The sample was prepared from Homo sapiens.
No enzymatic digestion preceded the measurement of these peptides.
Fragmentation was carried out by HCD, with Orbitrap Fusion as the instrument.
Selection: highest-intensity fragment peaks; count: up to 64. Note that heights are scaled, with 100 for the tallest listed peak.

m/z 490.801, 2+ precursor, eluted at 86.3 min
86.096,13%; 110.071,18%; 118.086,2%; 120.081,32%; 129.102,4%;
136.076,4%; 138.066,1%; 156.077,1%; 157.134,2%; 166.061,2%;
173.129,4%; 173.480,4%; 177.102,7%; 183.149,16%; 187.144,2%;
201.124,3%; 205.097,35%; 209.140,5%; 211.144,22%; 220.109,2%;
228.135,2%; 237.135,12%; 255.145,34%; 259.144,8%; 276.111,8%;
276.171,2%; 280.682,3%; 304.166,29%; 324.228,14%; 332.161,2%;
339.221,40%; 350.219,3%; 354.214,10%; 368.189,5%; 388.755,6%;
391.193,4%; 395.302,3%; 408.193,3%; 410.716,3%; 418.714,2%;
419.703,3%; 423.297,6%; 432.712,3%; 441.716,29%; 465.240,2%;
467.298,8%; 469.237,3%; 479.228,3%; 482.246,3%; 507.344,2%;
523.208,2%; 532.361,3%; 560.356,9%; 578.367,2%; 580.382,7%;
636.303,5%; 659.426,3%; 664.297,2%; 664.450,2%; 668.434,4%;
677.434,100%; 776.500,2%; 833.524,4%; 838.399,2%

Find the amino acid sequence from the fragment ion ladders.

Since the precursor at m/z 490.801 has charge 2+, its neutral mass is 979.587 Da.

Reading the y ions from the C-terminus, with water plus a proton (19.018) as the start:
y1 118.086: +99.068 = V
y2 255.145: +137.059 = H
y3 354.214: +99.069 = V
y4 467.298: +113.084 = L/I
y5 580.382: +113.084 = L/I
y6 677.434: +97.052 = P
y7 776.500: +99.066 = V
y8 833.524: +57.024 = G
Gap from the last y ion to MH+: 147.07 = F

Start at 1.007 (a proton) and follow the b series from the N-terminus:
b2 205.097: +204.090 = a gap consistent with F + G
b3 304.166: +99.069 = V

The sequence assigned to this spectrum is FGVPLIVHV, and its computed mass is 979.585 Da. The ladders do not distinguish L from I.

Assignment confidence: secure
Identified fragments:
- y6, 677.43
- y6++, 339.22
- b2, 205.10
- y2, 255.15
- Imm-F, 120.08
- b3, 304.17
- PL internal, 211.14
- Imm-H, 110.07
- PL-CO internal, 183.15
- PLI internal, 324.23
- Imm-L/I, 86.10
- y2-H2O, 237.14
- y3, 354.21
- PLIVH internal, 560.36
- y4, 467.30
- a2, 177.10
- y5, 580.38
- y7++, 388.76
- VPLI internal, 423.30
- y8, 833.52
- IVH internal, 350.22
- y7, 776.50
- a3, 276.17
- y1, 118.09